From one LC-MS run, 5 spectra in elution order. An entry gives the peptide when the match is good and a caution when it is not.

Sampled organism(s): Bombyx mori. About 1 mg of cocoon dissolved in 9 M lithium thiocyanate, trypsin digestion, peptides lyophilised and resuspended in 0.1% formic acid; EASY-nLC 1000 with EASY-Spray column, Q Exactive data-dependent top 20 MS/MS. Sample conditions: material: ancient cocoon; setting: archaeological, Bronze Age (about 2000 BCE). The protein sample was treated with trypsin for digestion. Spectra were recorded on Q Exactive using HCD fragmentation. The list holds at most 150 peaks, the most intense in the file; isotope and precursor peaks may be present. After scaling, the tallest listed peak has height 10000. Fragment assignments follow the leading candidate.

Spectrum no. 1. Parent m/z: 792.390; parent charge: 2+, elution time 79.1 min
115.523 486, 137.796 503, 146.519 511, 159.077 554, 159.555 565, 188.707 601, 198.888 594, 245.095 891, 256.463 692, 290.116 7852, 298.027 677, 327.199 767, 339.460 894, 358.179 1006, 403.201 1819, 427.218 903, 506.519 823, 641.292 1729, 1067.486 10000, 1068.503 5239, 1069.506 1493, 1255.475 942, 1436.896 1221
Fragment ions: 641.292 y5, 1067.486 y9, 159.077 b2, 290.116 b3, 403.201 b4, 427.218 internal-PTLD
Peptide: TGMLLPTLDMTMMK at M+1
Conf.: 0.90

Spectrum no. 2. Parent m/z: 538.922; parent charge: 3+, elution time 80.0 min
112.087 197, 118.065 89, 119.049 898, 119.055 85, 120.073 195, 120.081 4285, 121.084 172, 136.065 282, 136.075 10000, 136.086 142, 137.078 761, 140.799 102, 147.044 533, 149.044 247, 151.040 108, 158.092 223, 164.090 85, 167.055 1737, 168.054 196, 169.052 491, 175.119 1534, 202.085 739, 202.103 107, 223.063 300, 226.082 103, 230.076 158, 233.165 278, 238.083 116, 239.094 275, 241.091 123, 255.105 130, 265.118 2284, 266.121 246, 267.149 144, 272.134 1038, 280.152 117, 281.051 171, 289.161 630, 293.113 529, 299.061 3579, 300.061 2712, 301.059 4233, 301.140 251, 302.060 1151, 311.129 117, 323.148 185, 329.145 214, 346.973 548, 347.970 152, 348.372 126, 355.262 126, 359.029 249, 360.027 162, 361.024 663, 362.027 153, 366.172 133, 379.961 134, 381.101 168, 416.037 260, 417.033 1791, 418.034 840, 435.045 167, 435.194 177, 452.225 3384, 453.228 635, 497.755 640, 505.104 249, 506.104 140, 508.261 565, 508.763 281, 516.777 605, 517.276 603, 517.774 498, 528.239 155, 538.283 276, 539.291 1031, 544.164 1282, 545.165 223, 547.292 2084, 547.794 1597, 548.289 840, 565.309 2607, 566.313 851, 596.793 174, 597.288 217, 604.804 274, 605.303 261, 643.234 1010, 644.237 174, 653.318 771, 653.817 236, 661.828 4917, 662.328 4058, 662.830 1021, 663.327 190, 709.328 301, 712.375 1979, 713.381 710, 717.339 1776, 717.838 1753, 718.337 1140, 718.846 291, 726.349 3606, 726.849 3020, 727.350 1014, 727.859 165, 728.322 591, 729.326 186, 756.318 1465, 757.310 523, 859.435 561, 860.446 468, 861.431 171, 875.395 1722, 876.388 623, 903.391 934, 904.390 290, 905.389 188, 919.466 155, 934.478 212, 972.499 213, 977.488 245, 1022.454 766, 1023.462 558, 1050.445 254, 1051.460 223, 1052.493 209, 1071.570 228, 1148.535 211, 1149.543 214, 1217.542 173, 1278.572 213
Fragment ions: 175.119 y1, 289.161 y2, 452.225 y3, 565.309 y4, 712.375 y5, 604.804 y9++, 661.828 y10++, 726.349 y11++, 293.113 b2, 544.164 b4, 643.234 b5, 756.318 b6, 903.391 b7, 1050.445 b8, 158.092 y1-NH3, 272.134 y2-NH3, 435.194 y3-NH3, 653.318 y10-NH3++, 717.339 y11-H2O++, 265.118 a2, 728.322 a6, 875.395 a7, 1022.454 a8, 381.101 internal-END(+21.98), 112.087 R-NH3 immonium, 120.081 F immonium, 136.075 Y immonium, 121.084 F immonium isotope, 137.078 Y immonium isotope, 266.121 a2 isotope, 453.228 y3 isotope, 545.165 b4 isotope, 566.313 y4 isotope, 605.303 y9++ isotope, 644.237 b5 isotope, 653.817 y10-NH3++ isotope, 662.328 y10++ isotope, 662.830 y10++ 2nd isotope, 663.327 y10++ 3rd isotope, 713.381 y5 isotope, 717.838 y11-H2O++ isotope, 718.337 y11-H2O++ 2nd isotope, 726.849 y11++ isotope, 727.350 y11++ 2nd isotope, 729.326 a6 isotope, 904.390 b7 isotope, 905.389 b7 2nd isotope, 1023.462 a8 isotope
Peptide: YENDVLFFIYNR + a sodium ion in place of a proton (+21.982 Da) (site open)
Conf.: 0.90

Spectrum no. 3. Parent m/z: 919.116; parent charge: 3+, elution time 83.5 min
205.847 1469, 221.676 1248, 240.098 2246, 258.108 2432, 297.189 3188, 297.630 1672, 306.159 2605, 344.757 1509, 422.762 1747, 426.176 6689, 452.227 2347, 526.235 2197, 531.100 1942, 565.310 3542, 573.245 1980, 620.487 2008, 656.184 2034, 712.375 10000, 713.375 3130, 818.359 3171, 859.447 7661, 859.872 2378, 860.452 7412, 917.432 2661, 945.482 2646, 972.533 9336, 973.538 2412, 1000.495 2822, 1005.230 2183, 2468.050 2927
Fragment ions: 452.227 y3, 565.310 y4, 712.375 y5, 859.447 y6, 972.533 y7, 258.108 b2, 1000.495 y16-NH3++, 240.098 b2-H2O, 426.176 b3-H2O, 573.245 b4-H2O, 713.375 y5 isotope, 860.452 y6 isotope, 973.538 y7 isotope
Peptide: EQWFFQPAKYENDVLFFIYNR at M+1
Conf.: 0.70
Competing matches: EQWFFQPAKYEN(+0.98)DVLFFIYNR (0.20)

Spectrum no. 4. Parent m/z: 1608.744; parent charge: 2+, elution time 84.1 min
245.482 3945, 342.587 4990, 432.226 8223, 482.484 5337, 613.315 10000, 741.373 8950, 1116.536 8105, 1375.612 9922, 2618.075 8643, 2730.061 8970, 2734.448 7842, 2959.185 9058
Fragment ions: 613.315 y4, 741.373 y5, 1116.536 y8, 432.226 b4
Peptide: AVNFVGN(+0.98)YWQTNADLFEEDFLQFYQR at M+1
Conf.: 0.20
Competing matches: AVNFVGNYWQTNADLFEEDFLQFYQR at M+2 (0.20); AVNFVGNYWQTN(+0.98)ADLFEEDFLQFYQR at M+1 (0.10)

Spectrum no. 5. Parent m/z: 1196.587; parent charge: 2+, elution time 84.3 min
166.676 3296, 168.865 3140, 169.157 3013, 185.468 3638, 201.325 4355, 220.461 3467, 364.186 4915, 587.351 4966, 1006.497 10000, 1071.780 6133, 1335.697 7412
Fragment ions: 364.186 y3, 1006.497 b11
Peptide: AVGHDGEVAGLPDIYSWFITPF at M+1
Conf.: 0.60